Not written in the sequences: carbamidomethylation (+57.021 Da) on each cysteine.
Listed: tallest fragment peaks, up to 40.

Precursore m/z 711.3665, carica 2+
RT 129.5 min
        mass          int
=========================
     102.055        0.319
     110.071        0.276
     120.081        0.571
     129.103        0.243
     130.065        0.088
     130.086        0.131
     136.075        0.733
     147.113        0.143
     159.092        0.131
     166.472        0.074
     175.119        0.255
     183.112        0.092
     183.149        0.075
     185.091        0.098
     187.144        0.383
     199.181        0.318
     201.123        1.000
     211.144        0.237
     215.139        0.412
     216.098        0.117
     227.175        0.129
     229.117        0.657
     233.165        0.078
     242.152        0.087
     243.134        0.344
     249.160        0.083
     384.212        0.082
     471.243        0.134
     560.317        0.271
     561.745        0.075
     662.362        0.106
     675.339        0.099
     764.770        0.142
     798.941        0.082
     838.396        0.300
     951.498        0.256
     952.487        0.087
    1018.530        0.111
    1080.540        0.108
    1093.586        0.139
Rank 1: DILELYDWNLK
Estimated probability: 99%
Other contenders: none
Modified residues: none | Formula: C67H100N14O20 | Precursor mass error: -3.8 ppm | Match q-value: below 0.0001 | Species: Mus musculus | Order not fixed by the main ion series: D1-I2, W8-L10
What each peak is: imm E = 102.055, y1-H2O = 129.103, y1-NH3 = 130.086, imm Y = 136.075, y1 = 147.113, imm W = 159.092, internal IL-CO = 199.181, a2 = 201.123, internal LE-CO = 215.139, internal IL = 227.175, b2 = 229.117, internal LE = 243.134, b4 = 471.243, y4 = 560.317, y5 = 675.339, y6 = 838.396, y7 = 951.498, y8 = 1080.540

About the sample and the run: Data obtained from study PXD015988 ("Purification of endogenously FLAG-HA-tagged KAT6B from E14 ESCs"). Organism of origin: Mus musculus. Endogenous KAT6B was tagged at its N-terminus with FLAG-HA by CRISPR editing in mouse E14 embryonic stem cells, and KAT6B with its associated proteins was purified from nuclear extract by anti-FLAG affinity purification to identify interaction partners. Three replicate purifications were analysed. Sample conditions: strain: E14 embryonic stem cells; material: nuclear extract; genotype: endogenous N-terminal FLAG-HA-tagged Kat6b; treatment: FLAG affinity purification, bait KAT6B; extract: anti-FLAG pull-down eluate, in-gel trypsin digest. The digest was prepared with trypsin. Instrument used: Orbitrap Fusion Lumos. Fragmentation used: HCD.